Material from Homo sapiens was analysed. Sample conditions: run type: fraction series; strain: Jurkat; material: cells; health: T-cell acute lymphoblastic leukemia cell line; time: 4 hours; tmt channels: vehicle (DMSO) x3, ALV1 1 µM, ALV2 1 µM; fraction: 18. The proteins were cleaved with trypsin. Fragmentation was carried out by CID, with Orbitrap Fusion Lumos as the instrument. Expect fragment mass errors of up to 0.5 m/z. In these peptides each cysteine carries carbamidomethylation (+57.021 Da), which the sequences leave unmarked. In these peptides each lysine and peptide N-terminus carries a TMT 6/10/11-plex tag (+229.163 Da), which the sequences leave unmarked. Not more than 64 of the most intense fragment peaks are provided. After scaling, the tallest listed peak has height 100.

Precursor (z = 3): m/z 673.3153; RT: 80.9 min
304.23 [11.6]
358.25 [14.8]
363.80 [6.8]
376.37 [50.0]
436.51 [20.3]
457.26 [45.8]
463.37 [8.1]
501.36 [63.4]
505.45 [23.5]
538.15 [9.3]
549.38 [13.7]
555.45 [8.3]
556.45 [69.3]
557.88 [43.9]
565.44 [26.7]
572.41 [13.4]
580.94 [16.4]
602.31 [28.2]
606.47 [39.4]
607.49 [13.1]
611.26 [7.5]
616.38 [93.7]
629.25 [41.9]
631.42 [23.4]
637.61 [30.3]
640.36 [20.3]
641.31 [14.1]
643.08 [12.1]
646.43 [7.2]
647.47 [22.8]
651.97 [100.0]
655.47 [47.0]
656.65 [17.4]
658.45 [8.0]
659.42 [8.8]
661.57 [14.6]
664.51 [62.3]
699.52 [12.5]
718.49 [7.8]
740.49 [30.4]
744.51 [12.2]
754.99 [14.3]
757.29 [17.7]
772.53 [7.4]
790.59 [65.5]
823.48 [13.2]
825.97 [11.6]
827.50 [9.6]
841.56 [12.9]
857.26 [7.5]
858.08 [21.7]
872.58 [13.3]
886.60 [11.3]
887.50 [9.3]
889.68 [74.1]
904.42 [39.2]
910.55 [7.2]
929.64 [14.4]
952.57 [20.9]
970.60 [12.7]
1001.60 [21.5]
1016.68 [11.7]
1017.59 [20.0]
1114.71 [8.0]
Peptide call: DQVTAQEIFQDNHED
Certainty: 99%
Lower-ranked matches: -
PTMs: only the fixed ones | Elemental formula: C82[13C]4H129N22[15N]O33 | Calculated monoisotopic mass: 2016.9228 Da | Backbone bonds with an ion: 7 of 14 | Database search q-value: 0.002 | Source protein: X-ray repair cross-complementing protein 5 (XRCC5, P13010) | Residues: 546-560 | Taxon: Homo sapiens | Specificity: one end was not made by the enzyme | Order not fixed by the main ion series: D1-V3, T4-A5, D11-D15
Fragment annotation:
b7++	501.36
b3-NH3	555.45
b8++	557.88
b3	572.41
y5-H2O	611.26
y5	629.25
b9++	631.42
y10++	637.61
b4-H2O	655.47
b4-H2O isotope	656.65
b5	744.51
y6	757.29
b6	872.58
y7	904.42
b7	1001.60
y8	1017.59
b8	1114.71